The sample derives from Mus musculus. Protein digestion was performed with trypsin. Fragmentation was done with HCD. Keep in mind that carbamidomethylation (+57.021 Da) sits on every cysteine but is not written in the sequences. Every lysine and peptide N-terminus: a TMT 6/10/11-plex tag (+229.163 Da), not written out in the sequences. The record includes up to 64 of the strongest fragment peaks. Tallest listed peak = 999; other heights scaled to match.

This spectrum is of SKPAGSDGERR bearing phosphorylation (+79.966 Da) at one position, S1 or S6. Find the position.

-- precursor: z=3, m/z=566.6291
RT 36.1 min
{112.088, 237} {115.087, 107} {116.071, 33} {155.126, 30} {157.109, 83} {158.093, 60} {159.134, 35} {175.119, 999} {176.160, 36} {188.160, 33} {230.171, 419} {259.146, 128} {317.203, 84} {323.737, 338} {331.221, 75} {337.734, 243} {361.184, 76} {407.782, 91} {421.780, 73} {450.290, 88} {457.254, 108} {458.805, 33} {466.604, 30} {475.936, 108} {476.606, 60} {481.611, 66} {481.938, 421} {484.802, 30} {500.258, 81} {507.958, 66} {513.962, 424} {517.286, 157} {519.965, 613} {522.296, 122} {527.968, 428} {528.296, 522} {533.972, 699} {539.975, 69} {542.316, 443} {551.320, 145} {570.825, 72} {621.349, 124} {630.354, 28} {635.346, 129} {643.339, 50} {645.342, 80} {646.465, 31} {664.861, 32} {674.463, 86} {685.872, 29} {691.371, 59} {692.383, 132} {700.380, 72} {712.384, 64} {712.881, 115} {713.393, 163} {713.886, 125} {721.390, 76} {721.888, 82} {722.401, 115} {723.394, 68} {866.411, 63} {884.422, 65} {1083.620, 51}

Position of the modification: S6. Written out: SKPAGS[+79.9663]DGERR. For b2^2 at 337.734, b5^2 at 450.290 and b2 at 674.463, S6 gives a match and placement on S1 gives none.

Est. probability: 99%
Labelled peaks:
ion	m/z
y1	175.119
parent-H3PO4^3	533.972
b7-H3PO4^2	542.316
cleaved tag	230.171
b2^2	337.734
R-NH3 immonium	112.088
b10-H3PO4^2	713.393
y4	517.286
b9-H3PO4^2	635.346
y4^2	259.146
b5^2	450.290
b2	674.463
b1	317.203
y1-H2O	157.109
y4-NH3	500.258
y2	331.221
b4^2	421.780
b8-H3PO4^2	570.825
y1-NH3	158.093
b7-H3PO4	1083.620
a2	646.465
b6-H3PO4^2	484.802